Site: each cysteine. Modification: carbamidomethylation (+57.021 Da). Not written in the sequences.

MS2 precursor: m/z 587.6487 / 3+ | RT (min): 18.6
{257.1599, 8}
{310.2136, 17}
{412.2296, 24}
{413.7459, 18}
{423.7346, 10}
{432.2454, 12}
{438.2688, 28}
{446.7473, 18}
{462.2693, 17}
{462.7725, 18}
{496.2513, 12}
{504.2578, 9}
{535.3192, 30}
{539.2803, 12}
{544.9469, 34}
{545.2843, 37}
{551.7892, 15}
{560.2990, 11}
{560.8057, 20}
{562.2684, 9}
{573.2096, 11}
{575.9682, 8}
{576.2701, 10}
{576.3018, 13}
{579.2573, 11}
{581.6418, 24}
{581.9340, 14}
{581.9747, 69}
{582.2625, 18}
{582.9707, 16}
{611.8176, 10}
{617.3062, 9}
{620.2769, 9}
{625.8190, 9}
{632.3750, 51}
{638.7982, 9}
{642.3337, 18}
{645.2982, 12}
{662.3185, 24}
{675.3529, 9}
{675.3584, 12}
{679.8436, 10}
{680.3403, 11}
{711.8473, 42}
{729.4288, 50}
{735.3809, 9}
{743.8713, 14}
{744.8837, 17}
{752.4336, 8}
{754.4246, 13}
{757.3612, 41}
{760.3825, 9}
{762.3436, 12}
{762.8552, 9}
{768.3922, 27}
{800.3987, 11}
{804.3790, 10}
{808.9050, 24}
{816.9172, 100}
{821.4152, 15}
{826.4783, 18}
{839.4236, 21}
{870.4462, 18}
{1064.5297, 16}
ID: KPIVMQGHLDMVHQK 99%
PTMs: none
Precursor mass error: +1.0 ppm
Intensity explained: 48%
Cleavages seen: 11 of 14
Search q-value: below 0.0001
Peak identities: 412.2296 y3; 642.3337 y5; 757.3612 y6; 870.4462 y7; 504.2578 y8(2+); 1064.5297 y9; 662.3185 y11(2+); 711.8473 y12(2+); 768.3922 y13(2+); 816.9172 y14(2+); 544.9469 y14(3+); 754.4246 b7; 560.2990 b10(2+); 625.8190 b11(2+); 675.3584 b12(2+); 257.1599 y2-H2O; 551.7892 b10-NH3(2+); 617.3062 b11-NH3(2+); 735.3809 b13-NH3(2+); 581.6418 prec-H2O(3+); 581.9747 prec-NH3(3+); 310.2136 internal PIV; 545.2843 y14(3+)+i
Probable co-eluting peptide: EEIKPNQPPPPPPPPK/3 at m/z 587.99, with 438.2688 y4; 535.3192 y5; 632.3750 y6; 729.4288 y7; 826.4783 y8; 839.4236 b7

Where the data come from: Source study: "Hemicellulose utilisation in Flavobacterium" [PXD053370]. Species: Flavobacterium sp. F52. Whole-cell proteomics of Flavobacterium strains grown on xyloglucan versus glucose as sole carbon source to identify the machinery for xyloglucan utilisation. Triplicate cultures were compared by label-free quantification, revealing an induced polysaccharide utilisation locus (XyGUL). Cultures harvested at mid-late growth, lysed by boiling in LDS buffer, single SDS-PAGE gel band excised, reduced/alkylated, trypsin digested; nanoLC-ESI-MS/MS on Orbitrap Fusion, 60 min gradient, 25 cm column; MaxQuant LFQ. The peptides come from proteins digested with trypsin. Acquisition was done on Orbitrap Fusion.